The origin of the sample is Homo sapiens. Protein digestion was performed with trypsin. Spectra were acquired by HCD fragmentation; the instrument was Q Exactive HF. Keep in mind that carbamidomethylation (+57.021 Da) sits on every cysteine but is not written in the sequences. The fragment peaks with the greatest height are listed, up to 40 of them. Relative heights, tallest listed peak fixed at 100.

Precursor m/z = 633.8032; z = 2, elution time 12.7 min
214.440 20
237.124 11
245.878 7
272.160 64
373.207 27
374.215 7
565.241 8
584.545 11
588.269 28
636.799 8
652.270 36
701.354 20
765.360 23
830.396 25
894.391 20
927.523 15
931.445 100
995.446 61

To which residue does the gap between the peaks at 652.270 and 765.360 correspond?
The spacing of 113.090 matches leucine or isoleucine (L/I), whose residue mass is 113.084.

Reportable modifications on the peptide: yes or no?
Yes. Modification(s): acetylation on K2 and oxidation on M8.

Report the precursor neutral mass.
Using (m/z − 1.00728) × 2, the mass is 1265.592 Da.

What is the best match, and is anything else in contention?
TK(ac)TEISEM(ox)NR
Certainty: firm
Alternatives: nothing close

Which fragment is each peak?
272.16 (b2), 373.21 (b3), 565.24 (y4), 588.27 (y5-CH4SO), 652.27 (y5), 701.35 (y6-CH4SO), 765.36 (y6), 830.40 (y7-CH4SO), 894.39 (y7), 931.45 (y8-CH4SO), 995.45 (y8)

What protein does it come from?
Keratin, type II cytoskeletal 8 (KRT8, P05787), residues 303 to 312.

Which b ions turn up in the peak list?
b2 and b3.